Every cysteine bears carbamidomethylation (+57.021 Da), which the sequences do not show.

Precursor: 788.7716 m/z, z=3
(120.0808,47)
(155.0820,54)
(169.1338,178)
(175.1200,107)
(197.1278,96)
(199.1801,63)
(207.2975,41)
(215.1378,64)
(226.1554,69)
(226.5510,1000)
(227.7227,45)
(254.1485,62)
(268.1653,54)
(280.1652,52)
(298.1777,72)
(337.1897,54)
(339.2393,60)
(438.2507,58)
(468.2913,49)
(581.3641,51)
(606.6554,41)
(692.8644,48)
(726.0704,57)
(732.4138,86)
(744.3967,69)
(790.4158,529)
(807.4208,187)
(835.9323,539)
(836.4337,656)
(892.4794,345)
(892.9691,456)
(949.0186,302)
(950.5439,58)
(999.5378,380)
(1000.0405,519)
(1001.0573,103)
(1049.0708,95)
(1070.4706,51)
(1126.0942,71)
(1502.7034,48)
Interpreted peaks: 175.1200 (y1), 254.1485 (internal GPV), 268.1653 (b3), 280.1652 (internal PVT-H2O), 298.1777 (internal PVT), 581.3641 (b6), 692.8644 (y12 2+), 807.4208 (y14 2+), 835.9323 (y15 2+), 836.4337 (y15 2+ M+1), 892.4794 (y16 2+), 949.0186 (y17 2+), 999.5378 (y18 2+), 1000.0405 (y18 2+ M+1), 1049.0708 (y19 2+), 1126.0942 (y21 2+)
Best match: LGPVTLLGQTIAPNDRTQNTVR
Confidence: 90%
Close rivals: nothing close
PTMs: none
Calculated monoisotopic mass: 2363.2921 Da
Precursor mass error: +0.4 ppm
Bonds covered: 9 of 21
Precursor neutral mass: 2363.293 Da

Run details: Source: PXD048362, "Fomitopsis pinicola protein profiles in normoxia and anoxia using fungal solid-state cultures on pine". The specimen is from Fomitopsis pinicola. Digestion: trypsin. Instrument used: Orbitrap Exploris 480.